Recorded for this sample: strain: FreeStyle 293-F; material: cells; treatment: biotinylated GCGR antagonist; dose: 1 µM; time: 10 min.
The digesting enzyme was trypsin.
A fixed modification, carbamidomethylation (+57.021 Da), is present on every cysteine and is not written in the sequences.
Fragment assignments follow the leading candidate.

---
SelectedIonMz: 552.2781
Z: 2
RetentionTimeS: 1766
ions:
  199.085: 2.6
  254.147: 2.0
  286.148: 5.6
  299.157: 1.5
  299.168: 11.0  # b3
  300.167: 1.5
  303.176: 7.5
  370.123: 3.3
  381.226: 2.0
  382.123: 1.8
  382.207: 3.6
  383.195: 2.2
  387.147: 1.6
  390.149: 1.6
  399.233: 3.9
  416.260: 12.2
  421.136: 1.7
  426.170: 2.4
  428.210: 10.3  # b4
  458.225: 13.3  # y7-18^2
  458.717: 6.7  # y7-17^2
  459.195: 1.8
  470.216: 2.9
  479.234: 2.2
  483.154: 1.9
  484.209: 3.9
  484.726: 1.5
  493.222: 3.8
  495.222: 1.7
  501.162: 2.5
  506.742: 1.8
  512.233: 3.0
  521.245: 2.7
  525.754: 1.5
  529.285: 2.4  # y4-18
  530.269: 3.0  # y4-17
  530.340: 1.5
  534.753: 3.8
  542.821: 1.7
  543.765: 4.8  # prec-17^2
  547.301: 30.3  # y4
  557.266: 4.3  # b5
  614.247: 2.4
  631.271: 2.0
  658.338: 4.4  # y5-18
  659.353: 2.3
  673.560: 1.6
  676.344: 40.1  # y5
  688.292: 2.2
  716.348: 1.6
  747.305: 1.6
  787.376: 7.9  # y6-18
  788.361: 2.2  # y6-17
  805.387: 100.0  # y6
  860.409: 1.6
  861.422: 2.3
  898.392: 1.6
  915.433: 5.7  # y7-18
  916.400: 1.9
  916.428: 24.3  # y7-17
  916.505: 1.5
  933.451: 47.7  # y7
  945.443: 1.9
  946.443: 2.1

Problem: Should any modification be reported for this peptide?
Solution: None to report.

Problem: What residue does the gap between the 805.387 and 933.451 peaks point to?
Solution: The residue mass of glutamine (Q) is 128.059, which matches the gap of 128.064.

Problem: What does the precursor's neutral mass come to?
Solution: With 1.00728 as the proton mass, (m/z − 1.00728) × 2 = 1102.542 Da.

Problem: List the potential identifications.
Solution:
1) AVQEETRDR | near certain